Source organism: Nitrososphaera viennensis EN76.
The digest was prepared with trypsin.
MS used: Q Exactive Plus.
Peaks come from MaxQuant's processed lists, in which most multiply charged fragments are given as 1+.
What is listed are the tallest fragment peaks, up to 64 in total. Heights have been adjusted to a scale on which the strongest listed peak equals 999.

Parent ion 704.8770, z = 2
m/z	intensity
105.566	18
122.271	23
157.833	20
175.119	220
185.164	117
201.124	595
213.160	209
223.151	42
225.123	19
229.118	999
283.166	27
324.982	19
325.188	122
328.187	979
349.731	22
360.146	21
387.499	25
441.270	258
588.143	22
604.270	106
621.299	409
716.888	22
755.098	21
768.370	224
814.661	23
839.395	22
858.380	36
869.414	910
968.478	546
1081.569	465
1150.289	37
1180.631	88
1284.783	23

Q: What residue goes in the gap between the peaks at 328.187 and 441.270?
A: Gap of 113.083 observed, consistent with residue mass 113.084 for leucine or isoleucine (L/I).

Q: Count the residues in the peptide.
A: 12 residues in total.

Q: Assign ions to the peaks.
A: y1 +R (175.119), y5 (621.299), y6 +F (768.370), y7 +T (869.414), y8 +V (968.478), y9 +L (1081.569), y10 +V (1180.631), b2 +DI (229.118), b3 +V (328.187), b4 +L (441.270), y5-NH3 (604.270), a2 (201.124), int. IV-CO (185.164), int. IV (213.160)

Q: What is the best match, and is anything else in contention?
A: DIVLVTFPFSDR, firm

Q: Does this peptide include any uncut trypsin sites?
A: No, none.

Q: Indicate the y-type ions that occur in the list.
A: y1, y5, y6, y7, y8, y9 and y10.

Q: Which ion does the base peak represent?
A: m/z 229.118 is due to b2, that is, the first 2 residues (DI), charge 1+.